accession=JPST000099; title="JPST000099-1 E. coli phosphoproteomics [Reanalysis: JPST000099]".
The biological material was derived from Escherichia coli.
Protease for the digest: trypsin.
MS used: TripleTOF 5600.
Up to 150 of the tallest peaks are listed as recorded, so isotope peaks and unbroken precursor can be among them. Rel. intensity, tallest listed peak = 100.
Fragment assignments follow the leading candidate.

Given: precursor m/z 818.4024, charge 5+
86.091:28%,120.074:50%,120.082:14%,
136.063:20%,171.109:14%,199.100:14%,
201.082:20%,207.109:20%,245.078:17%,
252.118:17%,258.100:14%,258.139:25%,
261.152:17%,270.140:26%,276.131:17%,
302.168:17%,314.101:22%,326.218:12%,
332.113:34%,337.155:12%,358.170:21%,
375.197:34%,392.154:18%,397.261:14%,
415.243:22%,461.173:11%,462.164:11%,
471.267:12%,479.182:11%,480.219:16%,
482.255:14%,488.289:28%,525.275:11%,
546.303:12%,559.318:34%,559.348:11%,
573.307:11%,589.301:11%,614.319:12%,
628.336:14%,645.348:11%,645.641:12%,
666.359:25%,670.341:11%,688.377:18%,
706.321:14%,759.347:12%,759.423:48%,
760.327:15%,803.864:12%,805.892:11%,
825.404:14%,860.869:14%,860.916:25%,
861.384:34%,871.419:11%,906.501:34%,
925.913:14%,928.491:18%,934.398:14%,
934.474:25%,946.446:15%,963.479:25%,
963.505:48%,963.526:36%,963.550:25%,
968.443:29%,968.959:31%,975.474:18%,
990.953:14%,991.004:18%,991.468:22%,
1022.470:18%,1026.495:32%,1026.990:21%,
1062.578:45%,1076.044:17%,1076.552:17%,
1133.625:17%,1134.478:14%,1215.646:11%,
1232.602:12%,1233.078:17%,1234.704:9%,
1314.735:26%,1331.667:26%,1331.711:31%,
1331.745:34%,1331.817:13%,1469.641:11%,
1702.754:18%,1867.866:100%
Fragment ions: 120.082 [Imm-F] | 261.152 [y2] | 276.131 [int. GFA] | 358.170 [y3-NH3] | 375.197 [y3] | 392.154 [int. NSW[Trp->Kynurenin]] | 482.255 [y9++] | 488.289 [y4] | 559.318 [y5] | 628.336 [b6] | 666.359 [y13++] | 670.341 [y6-H2O] | 860.869 [b15++] | 925.913 [b16-NH3++] | 934.398 [b16++] | 946.446 [y9-NH3] | 963.479 [y9] | 990.953 [b17++] | 1026.495 [b18++] | 1026.990 [b18++ isotope] | 1062.578 [y10] | 1233.078 [y23-H2O++] | 1331.711 [y13] | 1469.641 [b26-NH3++] | 1702.754 [b15-H2O]
Proposed sequence: AADNKKPVNSW[Trp->Kynurenin]TC[Carbamidomethyl]EDFLAVDESFQPTAVGFAEALNNK - doubtful